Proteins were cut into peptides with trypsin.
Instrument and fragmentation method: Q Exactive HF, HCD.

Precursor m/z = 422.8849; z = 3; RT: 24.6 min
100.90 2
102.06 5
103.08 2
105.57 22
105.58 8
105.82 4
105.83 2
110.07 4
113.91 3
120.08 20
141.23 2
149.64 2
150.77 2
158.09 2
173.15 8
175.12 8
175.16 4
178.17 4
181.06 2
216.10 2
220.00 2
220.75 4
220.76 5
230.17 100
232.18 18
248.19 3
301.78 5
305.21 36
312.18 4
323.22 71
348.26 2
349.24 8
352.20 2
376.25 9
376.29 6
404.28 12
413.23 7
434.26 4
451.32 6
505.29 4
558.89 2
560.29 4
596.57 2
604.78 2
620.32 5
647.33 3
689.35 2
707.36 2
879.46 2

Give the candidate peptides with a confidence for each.
#1 [+304.2071]-AEDSFTHR (confidence 99%)

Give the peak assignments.
immonium E (102.06), immonium H (110.07), immonium F (120.08), y1-NH3 (158.09), y1 (175.12), cleaved tag (305.21), y2 (312.18), a1 (348.26), b1 (376.25), y3 (413.23), b2 (505.29), y4 (560.29), b3 (620.32), y5 (647.33), b4-H2O (689.35), b4 (707.36)

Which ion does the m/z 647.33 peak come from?
What appears at m/z 647.33 is y5, namely the last 5 residues (SFTHR), charge 1+.

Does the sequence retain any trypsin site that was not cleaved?
Zero.

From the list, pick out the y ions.
y1, y2, y3, y4 and y5.